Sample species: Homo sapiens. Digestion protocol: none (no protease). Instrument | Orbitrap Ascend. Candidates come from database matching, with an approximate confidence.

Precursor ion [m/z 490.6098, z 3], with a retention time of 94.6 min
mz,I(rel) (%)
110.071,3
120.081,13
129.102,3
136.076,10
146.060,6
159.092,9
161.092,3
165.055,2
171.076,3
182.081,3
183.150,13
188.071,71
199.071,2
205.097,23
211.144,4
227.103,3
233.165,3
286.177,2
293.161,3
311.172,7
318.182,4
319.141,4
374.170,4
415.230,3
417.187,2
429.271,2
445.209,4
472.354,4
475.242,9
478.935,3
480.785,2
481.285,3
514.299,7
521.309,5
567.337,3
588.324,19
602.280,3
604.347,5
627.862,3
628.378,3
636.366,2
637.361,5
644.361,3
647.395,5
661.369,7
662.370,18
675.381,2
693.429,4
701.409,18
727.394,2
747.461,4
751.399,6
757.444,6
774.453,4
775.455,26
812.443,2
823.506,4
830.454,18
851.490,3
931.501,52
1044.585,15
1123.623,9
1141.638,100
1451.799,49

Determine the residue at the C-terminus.
Tyrosine, i.e. Y.

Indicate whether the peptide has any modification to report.
Modifications to report: none.

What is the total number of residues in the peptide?
Peptide length = 12 residues.

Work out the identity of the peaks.
182.081  y1
319.141  y2
475.242  y3
588.324  y4
701.409  y5
830.454  y6
931.501  y7
1044.585  y8
1141.638  y9
627.862  y10 2+
812.443  y6-H2O
1123.623  y9-H2O
662.370  y11-H2O 2+
199.071  b2-NH3
311.172  b3-H2O
521.309  b5-H2O
751.399  b7-H2O
567.337  b10-H2O 2+
636.366  b11-NH3 2+
183.150  internal LP-CO
211.144  internal LP
110.071  immonium H
136.076  immonium Y

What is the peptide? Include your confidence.
QSLPLTEIIRHY [99%]

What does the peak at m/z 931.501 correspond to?
The ion y7 accounts for m/z 931.501: the last 7 residues (TEIIRHY), charge 1+.